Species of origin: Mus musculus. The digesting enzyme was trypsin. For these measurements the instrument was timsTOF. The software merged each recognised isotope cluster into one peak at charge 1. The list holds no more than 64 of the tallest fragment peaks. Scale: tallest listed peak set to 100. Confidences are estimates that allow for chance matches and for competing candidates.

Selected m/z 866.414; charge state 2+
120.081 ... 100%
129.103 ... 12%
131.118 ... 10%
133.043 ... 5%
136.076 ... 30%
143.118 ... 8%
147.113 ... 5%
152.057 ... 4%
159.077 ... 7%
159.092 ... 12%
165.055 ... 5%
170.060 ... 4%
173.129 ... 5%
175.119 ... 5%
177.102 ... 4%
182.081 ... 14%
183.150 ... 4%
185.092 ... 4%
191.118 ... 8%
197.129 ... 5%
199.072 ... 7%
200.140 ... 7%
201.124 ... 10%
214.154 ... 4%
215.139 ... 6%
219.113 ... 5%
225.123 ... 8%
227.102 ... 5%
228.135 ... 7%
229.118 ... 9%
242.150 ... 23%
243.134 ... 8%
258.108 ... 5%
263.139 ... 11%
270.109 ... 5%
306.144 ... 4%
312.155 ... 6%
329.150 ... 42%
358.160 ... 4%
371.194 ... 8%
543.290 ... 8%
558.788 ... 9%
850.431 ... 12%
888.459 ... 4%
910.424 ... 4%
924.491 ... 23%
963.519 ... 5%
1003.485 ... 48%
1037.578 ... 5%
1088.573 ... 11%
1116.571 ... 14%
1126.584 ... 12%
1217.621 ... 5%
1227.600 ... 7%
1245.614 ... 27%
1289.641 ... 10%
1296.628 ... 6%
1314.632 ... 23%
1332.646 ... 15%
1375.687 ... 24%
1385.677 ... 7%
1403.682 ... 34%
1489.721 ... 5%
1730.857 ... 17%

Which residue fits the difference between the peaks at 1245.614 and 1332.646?
The distance between the peaks is 87.032, which fits the residue mass of serine (S), 87.032.

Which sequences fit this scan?
ASLDRPFTDLESAFY (almost certain, 99%)

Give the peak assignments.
[(120.08, "imm(F)"), (136.08, "imm(Y)"), (159.08, "b2"), (173.13, "internal SL-CO"), (182.08, "y1"), (191.12, "internal AF-CO"), (201.12, "internal SL"), (215.14, "internal LE-CO"), (219.11, "internal AF"), (225.12, "internal LE-H2O"), (229.12, "internal LD"), (243.13, "internal LE"), (306.14, "internal SAF"), (329.15, "y2"), (358.16, "internal DLE"), (543.29, "b5"), (558.79, "b10^2"), (888.46, "b8"), (1003.49, "b9"), (1088.57, "a10"), (1116.57, "b10"), (1217.62, "a11"), (1227.60, "b11-H2O"), (1245.61, "b11"), (1314.63, "b12-H2O"), (1332.65, "b12"), (1375.69, "a13"), (1385.68, "b13-H2O"), (1403.68, "b13")]

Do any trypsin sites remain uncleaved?
None present.

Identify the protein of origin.
Dolichyl-diphosphooligosaccharide--protein glycosyltransferase subunit 2 (Rpn2, Q9DBG6), residues 39 to 53.